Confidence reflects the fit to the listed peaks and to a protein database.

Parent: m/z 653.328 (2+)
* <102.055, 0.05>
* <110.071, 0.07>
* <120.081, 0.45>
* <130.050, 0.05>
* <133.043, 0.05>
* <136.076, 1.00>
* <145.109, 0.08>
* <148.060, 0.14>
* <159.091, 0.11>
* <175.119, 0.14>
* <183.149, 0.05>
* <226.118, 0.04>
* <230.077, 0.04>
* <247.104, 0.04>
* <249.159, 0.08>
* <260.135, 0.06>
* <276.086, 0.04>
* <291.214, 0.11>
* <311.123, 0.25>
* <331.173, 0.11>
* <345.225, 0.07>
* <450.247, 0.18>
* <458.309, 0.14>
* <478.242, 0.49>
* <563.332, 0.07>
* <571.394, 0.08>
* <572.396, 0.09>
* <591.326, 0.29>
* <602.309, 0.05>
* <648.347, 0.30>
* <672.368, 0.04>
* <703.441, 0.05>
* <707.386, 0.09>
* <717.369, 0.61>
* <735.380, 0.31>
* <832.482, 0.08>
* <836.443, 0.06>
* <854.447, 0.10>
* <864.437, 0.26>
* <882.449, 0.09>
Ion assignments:
102.055,Imm-E
120.081,Imm-F
130.050,y1-H2O
136.076,Imm-Y
145.109,cleaved tag
148.060,y1
260.135,b1
311.123,y2
331.173,b2
450.247,a3
478.242,b3
563.332,a4
591.326,b4
648.347,b5
707.386,a6
717.369,b6-H2O
735.380,b6
854.447,a7
864.437,b7-H2O
882.449,b7
Assignment: [+144.1021]-DAFLGSFLYE (almost certain)
Chemical formula: C60[13C]3H88N11[15N]O18
Calculated mass: 1304.6411 Da
Matched intensity: 78%
Cleavages seen: 9 of 9
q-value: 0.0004
From protein: Albumin (ALB, P02769)
Species: Bos taurus
Neutral mass: 1304.641 Da
Peptide ends: one end was not made by the enzyme
Order not fixed by the main ion series: none

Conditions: Sample source (organism): Mus musculus. Sample details: material: sperm; itraq mix: Cmtm4 knockout and wild type. The protease here was trypsin. Data were collected on Q Exactive.